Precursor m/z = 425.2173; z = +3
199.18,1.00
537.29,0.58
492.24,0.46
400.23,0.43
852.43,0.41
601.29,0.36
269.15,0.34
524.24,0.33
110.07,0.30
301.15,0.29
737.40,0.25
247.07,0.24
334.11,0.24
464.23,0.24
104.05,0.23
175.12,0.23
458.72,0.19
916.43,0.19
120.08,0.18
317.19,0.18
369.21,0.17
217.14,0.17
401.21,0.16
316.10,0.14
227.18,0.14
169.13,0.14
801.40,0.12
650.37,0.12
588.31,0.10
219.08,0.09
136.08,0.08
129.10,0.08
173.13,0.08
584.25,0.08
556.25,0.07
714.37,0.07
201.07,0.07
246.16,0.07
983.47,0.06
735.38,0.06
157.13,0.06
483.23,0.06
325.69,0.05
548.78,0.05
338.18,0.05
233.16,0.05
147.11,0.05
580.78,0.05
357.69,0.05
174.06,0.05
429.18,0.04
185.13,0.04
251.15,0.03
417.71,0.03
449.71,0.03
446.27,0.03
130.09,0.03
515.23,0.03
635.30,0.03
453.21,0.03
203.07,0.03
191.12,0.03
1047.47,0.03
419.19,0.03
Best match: LIMDSLHM(+15.99)AAR
Assignment confidence: near certain, 99%
Could also be: none
Molecular formula: C53H92N16O16S2
Bonds covered: 10 of 10
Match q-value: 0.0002
From protein: Mitofusin-2 (MFN2, O95140)
Residues: 374-384
Order taken from the database: none
Interpreted peaks: a2 = 199.18 | y5-CH4SO = 537.29 | y9-CH4SO++ = 492.24 | y4-CH4SO = 400.23 | y8-CH4SO = 852.43 | y5 = 601.29 | y5-CH4SO++ = 269.15 | y9++ = 524.24 | imm. H = 110.07 | y5++ = 301.15 | y7-CH4SO = 737.40 | int. MD = 247.07 | int. MDS = 334.11 | y4 = 464.23 | imm. M = 104.05 | y1 = 175.12 | y8++ = 458.72 | y8 = 916.43 | y3 = 317.19 | y7-CH4SO++ = 369.21 | y7++ = 401.21 | int. MDS-H2O = 316.10 | b2 = 227.18 | y7 = 801.40 | y6-CH4SO = 650.37 | int. M(+15.99)A = 219.08 | y6 = 714.37 | y2 = 246.16 | y9-CH4SO = 983.47 | y6-CH4SO++ = 325.69 | y10-CH4SO++ = 548.78 | int. SLH = 338.18 | y10++ = 580.78 | y6++ = 357.69 | int. LH = 251.15 | y8-H2O++ = 449.71 | y9-H2O++ = 515.23 | int. DSLH = 453.21 | int. DS = 203.07 | y9 = 1047.47

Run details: The sample comes from Homo sapiens. Experimental condition: material: right atrium biopsy; clinical group: mitral valve regurgitation; fraction: 3. Proteins were subjected to digestion with trypsin. Precursors were fragmented using HCD; instrument: Q Exactive.